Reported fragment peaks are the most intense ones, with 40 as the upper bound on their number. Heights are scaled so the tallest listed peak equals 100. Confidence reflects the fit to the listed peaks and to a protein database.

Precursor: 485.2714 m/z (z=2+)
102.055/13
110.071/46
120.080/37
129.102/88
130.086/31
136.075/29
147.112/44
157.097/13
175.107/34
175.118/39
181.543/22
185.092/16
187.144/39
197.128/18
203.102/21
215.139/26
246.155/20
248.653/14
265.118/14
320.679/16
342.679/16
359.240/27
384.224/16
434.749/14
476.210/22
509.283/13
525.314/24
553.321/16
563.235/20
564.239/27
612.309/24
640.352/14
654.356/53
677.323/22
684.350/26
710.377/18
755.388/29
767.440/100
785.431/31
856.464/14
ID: TTLEGHLAK
Match confidence: high
Modified residues: none
Molecular formula: C42H72N12O14
Calculated mass: 968.5291 Da
Explained intensity: 45%
Cleavages seen: 5 of 8
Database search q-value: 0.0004
Measured neutral mass: 968.528 Da
Fragment matches: 102.055 = imm. E; 110.071 = imm. H; 129.102 = y1-18; 130.086 = y1-17; 147.112 = y1; 175.107 = a2; 185.092 = b2-18; 203.102 = b2; 384.224 = y7(2+); 434.749 = y8(2+); 525.314 = y5; 654.356 = y6; 767.440 = y7

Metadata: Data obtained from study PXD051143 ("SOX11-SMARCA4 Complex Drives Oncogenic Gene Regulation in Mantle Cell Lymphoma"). The sample under study is from Homo sapiens. Proteins were cut into peptides with trypsin. MS instrument: Orbitrap Fusion Lumos | fragmentation: HCD.